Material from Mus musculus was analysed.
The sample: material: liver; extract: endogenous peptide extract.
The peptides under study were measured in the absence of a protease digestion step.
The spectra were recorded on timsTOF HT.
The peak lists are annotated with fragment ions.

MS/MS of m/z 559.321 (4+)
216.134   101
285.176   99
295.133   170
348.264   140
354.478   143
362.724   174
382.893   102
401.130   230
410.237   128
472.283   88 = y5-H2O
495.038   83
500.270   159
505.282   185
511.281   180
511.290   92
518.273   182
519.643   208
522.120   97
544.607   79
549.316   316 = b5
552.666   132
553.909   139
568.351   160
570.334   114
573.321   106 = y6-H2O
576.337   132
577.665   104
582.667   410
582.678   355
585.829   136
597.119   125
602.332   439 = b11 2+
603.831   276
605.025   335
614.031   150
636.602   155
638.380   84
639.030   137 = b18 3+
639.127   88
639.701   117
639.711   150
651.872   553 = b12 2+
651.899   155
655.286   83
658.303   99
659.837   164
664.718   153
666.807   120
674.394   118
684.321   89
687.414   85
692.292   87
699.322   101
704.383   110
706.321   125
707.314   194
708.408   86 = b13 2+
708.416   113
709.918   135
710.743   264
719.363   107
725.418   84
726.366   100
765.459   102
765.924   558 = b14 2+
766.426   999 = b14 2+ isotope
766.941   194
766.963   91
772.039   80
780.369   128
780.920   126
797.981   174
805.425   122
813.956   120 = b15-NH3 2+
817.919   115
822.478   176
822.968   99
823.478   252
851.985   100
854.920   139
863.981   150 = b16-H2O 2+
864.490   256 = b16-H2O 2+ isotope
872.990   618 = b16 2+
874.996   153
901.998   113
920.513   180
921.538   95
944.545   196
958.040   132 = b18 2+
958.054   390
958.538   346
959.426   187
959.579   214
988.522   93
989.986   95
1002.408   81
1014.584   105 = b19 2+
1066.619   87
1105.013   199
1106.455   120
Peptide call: VHSKPAREQLGVLDITIGLTS (90%)
PTMs: none
Elemental formula: C98H168N28O31
Calculated monoisotopic mass: 2233.2430 Da
Bond coverage: 8 of 20
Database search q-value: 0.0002
Stretches of unproven order: V1-P5, A6-G11, I15-T16, I17-G18, T20-S21